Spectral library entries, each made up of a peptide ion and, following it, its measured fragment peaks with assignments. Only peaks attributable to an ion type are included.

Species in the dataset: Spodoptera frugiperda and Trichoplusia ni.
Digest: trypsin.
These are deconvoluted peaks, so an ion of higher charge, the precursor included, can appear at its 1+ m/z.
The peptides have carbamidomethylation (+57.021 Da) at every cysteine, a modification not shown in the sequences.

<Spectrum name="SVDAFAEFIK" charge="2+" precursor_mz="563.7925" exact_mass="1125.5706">
<mz_array>120.081 129.102 130.086 147.113 159.077 159.113 187.072 187.108 191.118 201.087 215.102 219.113 233.165 260.197 261.160 277.118 290.150 302.134 334.139 348.155 373.171 405.176 407.265 419.192 495.223 518.299 536.307 607.346 754.412 825.449 940.475</mz_array>
<intensity_array>11 4 3 7 3 100 2 18 2 4 2 4 3 5 2 3 2 10 8 12 1 6 8 2 3 1 4 6 6 4 12</intensity_array>
<label>"Imm-F" "y1-H2O" "y1-NH3" "y1" "int(DA-CO)" "a2" "int(DA)" "b2" "int(AF-CO)" "int(AE)" "int(VD)" "int(AF)" "int(FI-CO)" "y2" "int(FI)" "int(EF)" "int(AFA)" "b3" "int(DAF)" "int(FAE)" "b4" "int(DAFA)" "y3" "int(AFAE)" "int(FAEF)" "y4-H2O" "y4" "y5" "y6" "y7" "y8"</label>
</Spectrum>
Assignment confidence: 99%